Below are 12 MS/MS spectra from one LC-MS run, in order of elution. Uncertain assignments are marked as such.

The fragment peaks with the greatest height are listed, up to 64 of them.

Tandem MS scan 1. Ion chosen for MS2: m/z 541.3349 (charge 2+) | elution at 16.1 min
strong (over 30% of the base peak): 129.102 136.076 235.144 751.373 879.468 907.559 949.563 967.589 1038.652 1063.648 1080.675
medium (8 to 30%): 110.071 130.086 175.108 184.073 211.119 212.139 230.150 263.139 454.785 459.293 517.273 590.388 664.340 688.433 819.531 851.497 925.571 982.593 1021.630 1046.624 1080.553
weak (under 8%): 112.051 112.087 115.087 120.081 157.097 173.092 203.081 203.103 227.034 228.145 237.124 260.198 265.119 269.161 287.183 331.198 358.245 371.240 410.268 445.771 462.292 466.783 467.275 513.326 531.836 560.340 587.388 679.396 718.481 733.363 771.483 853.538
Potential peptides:
#1 VYTKKTTKL, 95%
Interpreted peaks: 260.198 = y2; 462.292 = y4; 590.388 = y5; 718.481 = y6; 819.531 = y7; 410.268 = y7^2; 982.593 = y8; 263.139 = b2; 287.183 = y5-17^2; 466.783 = b8-18^2; 467.275 = b8-17^2; 235.144 = a2; 136.076 = immonium Y

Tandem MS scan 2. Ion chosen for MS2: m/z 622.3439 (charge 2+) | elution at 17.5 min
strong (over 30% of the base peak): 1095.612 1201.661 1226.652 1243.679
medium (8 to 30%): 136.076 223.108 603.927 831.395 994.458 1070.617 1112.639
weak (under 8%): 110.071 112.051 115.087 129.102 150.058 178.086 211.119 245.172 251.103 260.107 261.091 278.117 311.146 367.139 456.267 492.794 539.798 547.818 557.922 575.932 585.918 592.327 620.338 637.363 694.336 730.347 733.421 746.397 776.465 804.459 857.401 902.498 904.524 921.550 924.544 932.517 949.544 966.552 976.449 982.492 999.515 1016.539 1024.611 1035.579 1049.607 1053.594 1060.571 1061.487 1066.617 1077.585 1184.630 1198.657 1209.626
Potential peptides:
#1 ARNRRLAQQM, 90%
Interpreted peaks: 150.058 = y1; 278.117 = y2; 746.397 = y6; 902.498 = y7; 1016.539 = y8; 547.818 = b9^2; 260.107 = y2-18; 261.091 = y2-17; 999.515 = y8-17; 211.119 = b2-17; 637.363 = b5-17; 949.544 = b8-17; 1243.679 = precursor

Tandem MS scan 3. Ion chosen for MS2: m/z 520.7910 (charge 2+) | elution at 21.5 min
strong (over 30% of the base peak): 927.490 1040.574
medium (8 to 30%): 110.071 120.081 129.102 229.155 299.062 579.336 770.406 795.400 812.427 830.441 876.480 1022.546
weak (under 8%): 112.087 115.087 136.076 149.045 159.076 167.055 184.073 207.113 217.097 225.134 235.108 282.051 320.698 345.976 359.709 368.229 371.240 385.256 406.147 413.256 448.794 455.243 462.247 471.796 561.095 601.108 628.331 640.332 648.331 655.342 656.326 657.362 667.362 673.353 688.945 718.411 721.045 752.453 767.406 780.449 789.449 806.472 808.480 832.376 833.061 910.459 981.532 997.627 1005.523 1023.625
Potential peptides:
#1 FSARGHRPL, 95%
Interpreted peaks: 229.155 = y2; 385.256 = y3; 579.336 = y5; 806.472 = y7; 235.108 = b2; 462.247 = b4; 656.326 = b6; 812.427 = b7; 455.243 = b8^2; 718.411 = y6-17; 359.709 = y6-17^2; 789.449 = y7-17; 876.480 = y8-17; 217.097 = b2-18; 795.400 = b7-17; 207.113 = a2; 628.331 = a6; 1040.574 = precursor; 110.071 = immonium H; 112.087 = immonium R-17; 120.081 = immonium F

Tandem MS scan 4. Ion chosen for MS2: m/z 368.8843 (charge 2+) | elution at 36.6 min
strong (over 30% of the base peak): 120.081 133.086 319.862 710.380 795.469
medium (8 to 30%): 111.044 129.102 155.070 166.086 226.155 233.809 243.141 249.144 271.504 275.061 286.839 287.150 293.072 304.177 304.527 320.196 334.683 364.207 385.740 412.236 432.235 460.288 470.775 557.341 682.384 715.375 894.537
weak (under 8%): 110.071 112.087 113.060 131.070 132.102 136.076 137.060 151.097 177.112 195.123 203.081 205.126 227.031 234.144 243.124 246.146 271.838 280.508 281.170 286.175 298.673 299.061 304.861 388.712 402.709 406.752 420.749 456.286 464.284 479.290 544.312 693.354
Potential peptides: no peptide assigned

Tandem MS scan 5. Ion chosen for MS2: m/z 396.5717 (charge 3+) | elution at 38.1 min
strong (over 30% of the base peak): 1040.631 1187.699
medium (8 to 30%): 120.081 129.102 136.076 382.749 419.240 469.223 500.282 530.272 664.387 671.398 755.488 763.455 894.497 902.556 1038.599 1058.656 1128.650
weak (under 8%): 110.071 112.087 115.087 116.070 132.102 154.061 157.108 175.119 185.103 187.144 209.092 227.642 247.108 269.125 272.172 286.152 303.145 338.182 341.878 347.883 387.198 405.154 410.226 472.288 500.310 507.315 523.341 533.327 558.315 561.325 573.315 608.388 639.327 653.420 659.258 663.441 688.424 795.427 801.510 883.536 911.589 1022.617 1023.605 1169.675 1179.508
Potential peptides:
#1 ERTILRPRF, 99%
Interpreted peaks: 419.240 = y3; 688.424 = y5; 801.510 = y6; 902.556 = y7; 1058.656 = y8; 286.152 = b2; 387.198 = b3; 500.282 = b4; 1022.617 = b8; 558.315 = y4-17; 671.398 = y5-17; 269.125 = b2-17; 472.288 = a4; 1187.699 = precursor; 112.087 = immonium R-17; 120.081 = immonium F

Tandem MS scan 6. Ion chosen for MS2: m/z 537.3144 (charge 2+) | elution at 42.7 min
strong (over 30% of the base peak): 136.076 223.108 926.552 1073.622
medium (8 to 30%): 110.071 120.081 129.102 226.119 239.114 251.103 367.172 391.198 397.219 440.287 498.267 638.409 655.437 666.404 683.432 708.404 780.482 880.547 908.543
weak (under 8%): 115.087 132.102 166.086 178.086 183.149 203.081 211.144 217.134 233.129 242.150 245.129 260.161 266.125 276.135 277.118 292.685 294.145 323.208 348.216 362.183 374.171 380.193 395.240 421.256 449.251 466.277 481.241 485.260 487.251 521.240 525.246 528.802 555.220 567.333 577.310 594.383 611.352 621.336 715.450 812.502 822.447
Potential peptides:
#1 RRLGTVPQF, 80%
Interpreted peaks: 166.086 = y1; 294.145 = y2; 391.198 = y3; 292.685 = b5^2; 683.432 = b6; 780.482 = b7; 908.543 = b8; 276.135 = y2-18; 277.118 = y2-17; 374.171 = y3-17; 567.333 = b5-17; 666.404 = b6-17; 655.437 = a6; 880.547 = a8; 528.802 = precursor-17^2; 1073.622 = precursor; 120.081 = immonium F

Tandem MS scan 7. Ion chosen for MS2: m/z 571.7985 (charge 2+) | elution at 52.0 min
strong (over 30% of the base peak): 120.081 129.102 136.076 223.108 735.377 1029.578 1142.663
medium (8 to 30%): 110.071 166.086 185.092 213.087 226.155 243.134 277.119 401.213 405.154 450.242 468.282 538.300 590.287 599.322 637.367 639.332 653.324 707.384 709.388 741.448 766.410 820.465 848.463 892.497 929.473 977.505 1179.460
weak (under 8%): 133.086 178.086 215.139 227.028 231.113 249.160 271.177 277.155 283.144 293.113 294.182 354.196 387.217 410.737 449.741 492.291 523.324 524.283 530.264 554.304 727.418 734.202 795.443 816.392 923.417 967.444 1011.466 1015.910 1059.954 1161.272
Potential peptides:
#1 SYPKELMKF, 60%
#2 KRASYELEF, 5%
More than one sequence is compatible with the scan.
Interpreted peaks under the best match: 166.086 = y1; 294.182 = y2; 538.300 = y4; 795.443 = y6; 892.497 = y7; 977.505 = b8; 277.155 = y2-17; 223.108 = a2; 468.282 = int(PKEL); 599.322 = int(PKELM); 727.418 = int(PKELMK); 120.081 = immonium F; 136.076 = immonium Y

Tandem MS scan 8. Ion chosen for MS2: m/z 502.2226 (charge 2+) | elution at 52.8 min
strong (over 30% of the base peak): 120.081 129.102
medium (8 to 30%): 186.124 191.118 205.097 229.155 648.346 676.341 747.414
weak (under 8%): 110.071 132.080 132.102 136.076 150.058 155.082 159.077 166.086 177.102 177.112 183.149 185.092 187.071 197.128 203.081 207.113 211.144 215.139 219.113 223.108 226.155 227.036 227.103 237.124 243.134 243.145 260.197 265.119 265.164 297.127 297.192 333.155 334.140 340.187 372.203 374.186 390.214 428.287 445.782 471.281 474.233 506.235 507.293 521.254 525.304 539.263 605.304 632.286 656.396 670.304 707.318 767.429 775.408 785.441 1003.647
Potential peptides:
#1 FGEMGGKFM, 98%
Interpreted peaks: 150.058 = y1; 297.127 = y2; 539.263 = y5; 670.304 = y6; 205.097 = b2; 334.140 = b3; 707.318 = b7; 177.102 = a2; 243.145 = int(GGK); 374.186 = int(MGGK); 390.214 = int(GGKF); 120.081 = immonium F

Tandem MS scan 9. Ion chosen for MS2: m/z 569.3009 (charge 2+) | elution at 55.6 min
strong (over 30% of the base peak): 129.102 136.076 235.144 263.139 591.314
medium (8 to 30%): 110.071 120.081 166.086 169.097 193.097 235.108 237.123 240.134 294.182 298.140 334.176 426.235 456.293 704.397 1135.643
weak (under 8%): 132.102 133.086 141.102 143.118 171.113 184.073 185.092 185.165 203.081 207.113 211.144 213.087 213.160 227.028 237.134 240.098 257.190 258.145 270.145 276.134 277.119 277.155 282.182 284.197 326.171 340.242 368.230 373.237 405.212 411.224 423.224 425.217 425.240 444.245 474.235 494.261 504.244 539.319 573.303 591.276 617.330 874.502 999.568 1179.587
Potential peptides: none found
Several fragments fit a peptide of similar m/z: VYAVIPAEKF, 2+, precursor 568.82. Ions: 166.086 = y1; 263.139 = b2; 294.182 = y2; 334.176 = b3; 423.224 = y3; 494.261 = y4; 591.314 = y5; 704.397 = y6; 874.502 = y8

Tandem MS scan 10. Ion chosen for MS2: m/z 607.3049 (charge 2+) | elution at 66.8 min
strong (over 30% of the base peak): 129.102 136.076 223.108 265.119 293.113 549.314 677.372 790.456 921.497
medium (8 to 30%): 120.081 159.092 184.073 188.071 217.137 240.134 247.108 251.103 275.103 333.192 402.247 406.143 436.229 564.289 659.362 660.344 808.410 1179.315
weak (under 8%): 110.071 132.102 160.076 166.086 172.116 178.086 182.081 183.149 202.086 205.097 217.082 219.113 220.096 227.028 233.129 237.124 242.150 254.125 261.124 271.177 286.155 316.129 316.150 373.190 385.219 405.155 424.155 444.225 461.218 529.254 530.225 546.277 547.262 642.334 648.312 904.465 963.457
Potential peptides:
#1 EYMIQFNRL, 99%
Interpreted peaks: 132.102 = y1; 402.247 = y3; 549.314 = y4; 677.372 = y5; 790.456 = y6; 921.497 = y7; 293.113 = b2; 424.155 = b3; 271.177 = y2-17; 385.219 = y3-17; 660.344 = y5-17; 904.465 = y7-17; 275.103 = b2-18; 406.143 = b3-18; 265.119 = a2; 242.150 = int(IQ); 373.190 = int(MIQ); 546.277 = int(QFNR); 120.081 = immonium F; 136.076 = immonium Y

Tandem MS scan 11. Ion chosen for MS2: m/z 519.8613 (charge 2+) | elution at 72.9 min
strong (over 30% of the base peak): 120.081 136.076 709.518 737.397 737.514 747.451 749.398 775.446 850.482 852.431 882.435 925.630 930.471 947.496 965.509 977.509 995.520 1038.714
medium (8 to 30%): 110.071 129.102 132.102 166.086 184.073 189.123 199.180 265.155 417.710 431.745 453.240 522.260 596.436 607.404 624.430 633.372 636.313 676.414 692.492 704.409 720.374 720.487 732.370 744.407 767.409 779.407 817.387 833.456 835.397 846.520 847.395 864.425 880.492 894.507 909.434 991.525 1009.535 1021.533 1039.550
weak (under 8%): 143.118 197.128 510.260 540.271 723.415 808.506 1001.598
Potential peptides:
#1 RRVVLLLGL, 90%
Interpreted peaks: 132.102 = y1; 189.123 = y2; 624.430 = b5; 737.514 = b6; 607.404 = b5-17; 720.487 = b6-17; 596.436 = a5; 709.518 = a6; 1038.714 = precursor

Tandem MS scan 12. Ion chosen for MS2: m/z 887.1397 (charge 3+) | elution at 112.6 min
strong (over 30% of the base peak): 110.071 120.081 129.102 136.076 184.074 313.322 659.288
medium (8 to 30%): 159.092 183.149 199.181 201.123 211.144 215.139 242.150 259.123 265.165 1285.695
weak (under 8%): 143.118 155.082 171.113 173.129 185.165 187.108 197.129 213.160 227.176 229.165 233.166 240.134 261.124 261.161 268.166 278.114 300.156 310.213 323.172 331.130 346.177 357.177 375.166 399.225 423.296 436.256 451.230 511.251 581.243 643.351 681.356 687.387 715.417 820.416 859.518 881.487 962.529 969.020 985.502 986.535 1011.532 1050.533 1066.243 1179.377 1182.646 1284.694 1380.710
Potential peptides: not identified

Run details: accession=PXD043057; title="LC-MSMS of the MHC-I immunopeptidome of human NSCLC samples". The sample derives from Homo sapiens. Conditions of this sample: material: lung tumor tissue; clinical group: non-small cell lung carcinoma; extract: MHC class I immunoprecipitation (W6/32), eluted peptides. Was there a digestion step? No, the peptides were measured without protease treatment. These spectra were measured on orbitrap.